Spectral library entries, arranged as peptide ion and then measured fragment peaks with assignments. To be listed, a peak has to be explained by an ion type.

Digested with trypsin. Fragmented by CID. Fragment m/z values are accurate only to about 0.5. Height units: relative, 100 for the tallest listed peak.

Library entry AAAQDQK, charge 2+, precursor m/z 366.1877
mz:115.1 ab:7.7 <a2+>; mz:143.0 ab:25.4 <b2+>; mz:147.1 ab:2.9 <y1+>; mz:214.2 ab:6.4 <b3+>; mz:275.2 ab:19.9 <y2+>
mz:373.2 ab:4.0 <y3-NH3+>; mz:390.2 ab:11.8 <y3+>; mz:457.2 ab:21.7 <b5+>; mz:458.2 ab:3.3 <b5+ isotope>; mz:518.2 ab:21.0 <y4+>
mz:519.2 ab:7.0 <y4+ isotope>; mz:585.2 ab:3.6 <b6+>; mz:589.3 ab:100.0 <y5+>; mz:590.3 ab:26.6 <y5+ isotope>; mz:660.3 ab:7.6 <y6+>
mz:661.3 ab:2.3 <y6+ isotope>
P(correct): 0.99